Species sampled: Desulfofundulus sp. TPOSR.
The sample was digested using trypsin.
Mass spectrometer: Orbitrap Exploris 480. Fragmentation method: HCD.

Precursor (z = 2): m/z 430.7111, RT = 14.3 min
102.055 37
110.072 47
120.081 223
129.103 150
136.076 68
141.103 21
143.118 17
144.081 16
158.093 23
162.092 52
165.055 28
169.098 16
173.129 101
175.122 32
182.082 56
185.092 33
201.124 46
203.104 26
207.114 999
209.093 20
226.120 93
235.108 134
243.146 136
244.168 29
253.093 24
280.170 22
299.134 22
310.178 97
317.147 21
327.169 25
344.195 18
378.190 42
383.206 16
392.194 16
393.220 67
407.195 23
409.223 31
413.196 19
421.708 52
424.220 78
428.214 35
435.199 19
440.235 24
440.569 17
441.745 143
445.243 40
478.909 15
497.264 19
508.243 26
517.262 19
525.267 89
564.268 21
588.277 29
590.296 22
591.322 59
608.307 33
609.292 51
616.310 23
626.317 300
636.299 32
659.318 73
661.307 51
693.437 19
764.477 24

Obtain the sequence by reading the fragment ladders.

Precursor m/z 430.7111, charge 2+, neutral mass 859.408 Da.

y ladder, read from the C-terminal end, beginning with water plus a proton (19.018):
y1 182.082: +163.064 = Y
y2 310.178: +128.096 = K
y3 424.220: +114.042 = N
y4 525.267: +101.047 = T
y5 626.317: +101.050 = T
Taking the last y ion from MH+ leaves 234.10 = a gap consistent with A + Y, or F + S, or H + P

The steps fix (234.10 Da)TTNKY, where a mass stands for residues that they leave open.

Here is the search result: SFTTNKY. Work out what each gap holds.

Gap 234.10 -> SF (234.100)
The peptide's calculated mass is 859.408 Da.

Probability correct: 99%
Identified fragments: 120.08 = imm(F), 136.08 = imm(Y), 182.08 = y1, 185.09 = int(TT-H2O), 203.10 = int(TT), 207.11 = a2, 235.11 = b2, 243.15 = int(NK), 299.13 = int(TTN-H2O), 310.18 = y2, 317.15 = int(TTN), 344.20 = int(TNK), 378.19 = y6-H2O²⁺, 407.20 = y3-NH3, 421.71 = precursor-H2O²⁺, 424.22 = y3, 445.24 = int(TTNK), 508.24 = y4-NH3, 525.27 = y4, 608.31 = y5-H2O, 609.29 = y5-NH3, 626.32 = y5